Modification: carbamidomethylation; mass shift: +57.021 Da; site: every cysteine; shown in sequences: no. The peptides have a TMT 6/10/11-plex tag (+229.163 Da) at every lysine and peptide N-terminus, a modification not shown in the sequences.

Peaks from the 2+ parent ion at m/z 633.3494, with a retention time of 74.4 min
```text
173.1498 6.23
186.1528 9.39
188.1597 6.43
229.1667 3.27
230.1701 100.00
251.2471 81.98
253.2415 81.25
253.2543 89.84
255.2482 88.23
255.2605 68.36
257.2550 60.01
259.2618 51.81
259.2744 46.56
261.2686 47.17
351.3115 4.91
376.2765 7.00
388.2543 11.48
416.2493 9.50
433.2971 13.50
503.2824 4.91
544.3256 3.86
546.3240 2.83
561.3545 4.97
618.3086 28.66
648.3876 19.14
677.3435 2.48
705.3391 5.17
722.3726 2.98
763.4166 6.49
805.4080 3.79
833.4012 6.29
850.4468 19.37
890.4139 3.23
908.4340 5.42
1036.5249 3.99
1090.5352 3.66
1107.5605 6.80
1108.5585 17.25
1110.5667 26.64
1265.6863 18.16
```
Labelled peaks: {"y1 +K": 376.2765, "y2 +G": 433.2971, "y3 +Q": 561.3545, "y4 +S": 648.3876, "y5 +D": 763.4166, "y6 +S": 850.4468, "b1 +W": 416.2493, "b2 +S": 503.2824, "b3 +D": 618.3086, "b4 +S": 705.3391, "b5 +Q": 833.4012, "b6 +G": 890.4139, "y3-NH3": 544.3256, "a1": 388.2543, "a4": 677.3435, "a5": 805.4080, "precursor": 1265.6863, "whole tag": 230.1701}
Peptide: WSDSQGK
Est. probability: 0.90
Error: +2.0 ppm | Measured neutral mass: 1264.684 Da

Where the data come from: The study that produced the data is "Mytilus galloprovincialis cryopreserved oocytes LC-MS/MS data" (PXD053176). The sample was sourced from Mytilus galloprovincialis. Experimental condition: material: oocytes; multiplexed conditions: seawater control, DMSO 1.5 M, ethylene glycol 1.5 M, each cryoprotectant with flash freezing or monitored slow freezing; fraction: 4. Proteolysis was carried out with trypsin. These spectra were measured on LTQ Orbitrap Elite.